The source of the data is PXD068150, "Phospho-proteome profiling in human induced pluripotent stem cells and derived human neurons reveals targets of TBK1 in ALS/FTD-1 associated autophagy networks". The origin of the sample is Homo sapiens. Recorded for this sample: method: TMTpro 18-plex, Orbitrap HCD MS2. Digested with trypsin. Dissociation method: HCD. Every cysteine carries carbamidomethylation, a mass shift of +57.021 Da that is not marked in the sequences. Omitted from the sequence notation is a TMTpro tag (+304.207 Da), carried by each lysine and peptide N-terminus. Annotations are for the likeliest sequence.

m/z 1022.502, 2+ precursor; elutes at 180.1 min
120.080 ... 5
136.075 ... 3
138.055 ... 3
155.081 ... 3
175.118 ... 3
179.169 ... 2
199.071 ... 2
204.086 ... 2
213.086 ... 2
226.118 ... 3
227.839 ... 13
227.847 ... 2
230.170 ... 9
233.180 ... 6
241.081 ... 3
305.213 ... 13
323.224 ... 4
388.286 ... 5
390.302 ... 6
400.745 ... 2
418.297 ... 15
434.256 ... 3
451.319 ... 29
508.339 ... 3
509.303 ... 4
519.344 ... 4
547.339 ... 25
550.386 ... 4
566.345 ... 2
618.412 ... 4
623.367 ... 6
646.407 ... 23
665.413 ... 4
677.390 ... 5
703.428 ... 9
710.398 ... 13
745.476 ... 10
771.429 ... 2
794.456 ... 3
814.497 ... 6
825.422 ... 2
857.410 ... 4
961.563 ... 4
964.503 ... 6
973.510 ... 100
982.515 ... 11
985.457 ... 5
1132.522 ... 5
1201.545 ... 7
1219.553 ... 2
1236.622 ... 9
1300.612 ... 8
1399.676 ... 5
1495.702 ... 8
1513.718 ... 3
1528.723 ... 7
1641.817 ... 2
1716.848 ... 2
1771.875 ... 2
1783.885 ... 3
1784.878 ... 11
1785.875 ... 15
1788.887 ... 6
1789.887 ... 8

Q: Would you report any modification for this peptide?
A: Yes - phosphorylation on S5.

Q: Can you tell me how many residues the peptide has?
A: Its length is 12 residues.

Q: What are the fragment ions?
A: {"120.080": "Imm-F", "305.213": "intact tag", "390.302": "a1", "418.297": "b1", "451.319": "y1", "519.344": "a2", "547.339": "b2", "566.345": "y2", "618.412": "a3", "623.367": "y3", "646.407": "b3", "710.398": "y4", "745.476": "b4", "814.497": "b5-H3PO4", "825.422": "y5", "961.563": "b6-H3PO4", "973.510": "p-H3PO4²⁺", "985.457": "y6", "1132.522": "y7", "1236.622": "b8-H3PO4", "1300.612": "y9-H3PO4", "1399.676": "y10-H3PO4", "1495.702": "b11-H3PO4", "1528.723": "y11-H3PO4"}

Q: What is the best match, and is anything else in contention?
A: {"LEVVS(ph)FCDSGDK": "99%"}

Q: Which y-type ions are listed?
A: y1, y2, y3, y4, y5, y6 and y7.

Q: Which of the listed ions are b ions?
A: b1, b2, b3 and b4.